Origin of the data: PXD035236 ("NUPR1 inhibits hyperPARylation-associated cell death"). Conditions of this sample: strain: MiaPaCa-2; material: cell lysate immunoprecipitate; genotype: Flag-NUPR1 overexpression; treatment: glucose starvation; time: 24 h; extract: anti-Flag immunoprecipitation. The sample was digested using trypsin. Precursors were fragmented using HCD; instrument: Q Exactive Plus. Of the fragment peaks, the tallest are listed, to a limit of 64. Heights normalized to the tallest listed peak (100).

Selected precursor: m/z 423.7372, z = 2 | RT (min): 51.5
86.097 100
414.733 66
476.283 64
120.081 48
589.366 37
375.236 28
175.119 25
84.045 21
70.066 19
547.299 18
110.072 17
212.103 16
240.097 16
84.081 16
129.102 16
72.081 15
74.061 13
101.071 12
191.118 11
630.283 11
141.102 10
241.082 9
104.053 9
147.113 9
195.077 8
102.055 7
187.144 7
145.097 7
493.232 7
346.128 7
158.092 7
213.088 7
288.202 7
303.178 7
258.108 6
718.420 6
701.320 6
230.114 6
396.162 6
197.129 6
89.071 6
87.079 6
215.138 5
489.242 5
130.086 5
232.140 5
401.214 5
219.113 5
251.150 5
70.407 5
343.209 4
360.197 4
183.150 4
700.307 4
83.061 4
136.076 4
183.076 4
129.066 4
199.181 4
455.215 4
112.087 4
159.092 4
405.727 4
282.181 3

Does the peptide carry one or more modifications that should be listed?
No modification to report.

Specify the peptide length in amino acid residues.
A total of 7 residues.

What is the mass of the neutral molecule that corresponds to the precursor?
Computed: 845.460 Da. Method: (m/z − 1.00728) × 2.

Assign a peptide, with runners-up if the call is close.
{"QEITSLR": "near certain"}

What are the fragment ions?
m/z 74.06: T immonium
m/z 84.05: E-H2O immonium
m/z 86.10: L/I immonium
m/z 101.07: a1
m/z 102.06: E immonium
m/z 112.09: R-NH3 immonium
m/z 158.09: y1-NH3
m/z 175.12: y1
m/z 187.14: int(IT-CO)
m/z 197.13: int(IT-H2O)
m/z 215.14: int(IT)
m/z 230.11: a2
m/z 240.10: b2-H2O
m/z 241.08: b2-NH3
m/z 258.11: b2
m/z 288.20: y2
m/z 375.24: y3
m/z 414.73: parent-H2O++
m/z 455.22: b4-NH3
m/z 476.28: y4
m/z 589.37: y5

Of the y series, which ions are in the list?
y1, y2, y3, y4 and y5.